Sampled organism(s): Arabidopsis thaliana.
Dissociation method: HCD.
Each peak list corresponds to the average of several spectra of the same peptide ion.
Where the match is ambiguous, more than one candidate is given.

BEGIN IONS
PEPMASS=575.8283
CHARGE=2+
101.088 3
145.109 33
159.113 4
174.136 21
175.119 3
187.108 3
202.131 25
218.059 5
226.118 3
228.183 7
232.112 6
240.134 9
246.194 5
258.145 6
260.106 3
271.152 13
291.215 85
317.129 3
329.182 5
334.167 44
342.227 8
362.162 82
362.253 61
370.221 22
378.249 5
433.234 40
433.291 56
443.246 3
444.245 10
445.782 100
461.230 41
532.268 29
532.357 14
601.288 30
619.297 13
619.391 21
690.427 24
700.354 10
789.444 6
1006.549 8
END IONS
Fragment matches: 291.22 is y1; 362.25 is y2; 433.29 is y3; 532.36 is y4; 619.39 is y5; 690.43 is y6; 202.13 is b1; 362.16 is b2; 461.23 is b3; 532.27 is b4; 619.30 is b5; 601.29 is b5-H2O; 700.35 is b6-H2O; 174.14 is a1; 334.17 is a2; 433.23 is a3; 159.11 is int SV-CO; 187.11 is int SV; 232.11 is int C[+57.0215]V-CO; 240.13 is int VAS-H2O; 258.15 is int VAS; 260.11 is int C[+57.0215]V; 329.18 is int ASVA; 145.11 is cleaved tag
Likeliest peptide: [+144.1021]-GC[+57.0215]VASVAAK[+144.1021]
Match confidence: 99%
Calculated mass: 1149.6420 Da
Explained intensity: 76%
Cleavages seen: 8 of 8
Order taken from the database: none